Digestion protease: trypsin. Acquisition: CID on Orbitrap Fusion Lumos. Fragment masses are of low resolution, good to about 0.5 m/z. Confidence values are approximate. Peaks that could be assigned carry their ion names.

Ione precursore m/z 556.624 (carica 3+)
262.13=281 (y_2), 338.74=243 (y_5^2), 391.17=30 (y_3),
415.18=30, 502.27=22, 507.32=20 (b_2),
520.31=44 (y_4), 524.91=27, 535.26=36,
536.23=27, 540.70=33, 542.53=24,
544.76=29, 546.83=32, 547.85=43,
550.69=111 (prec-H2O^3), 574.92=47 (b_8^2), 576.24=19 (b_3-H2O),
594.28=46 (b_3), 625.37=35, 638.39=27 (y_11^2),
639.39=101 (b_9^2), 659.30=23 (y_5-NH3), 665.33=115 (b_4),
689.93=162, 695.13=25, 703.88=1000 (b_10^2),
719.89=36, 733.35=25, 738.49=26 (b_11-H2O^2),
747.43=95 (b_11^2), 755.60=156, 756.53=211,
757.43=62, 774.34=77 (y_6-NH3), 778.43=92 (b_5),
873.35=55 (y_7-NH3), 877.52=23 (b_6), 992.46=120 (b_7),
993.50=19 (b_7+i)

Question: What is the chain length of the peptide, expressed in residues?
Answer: A total of 12 residues.

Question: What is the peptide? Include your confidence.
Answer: [TMT6plex]-YNSALVDREESR
Match probability: 0.99
Competing matches: none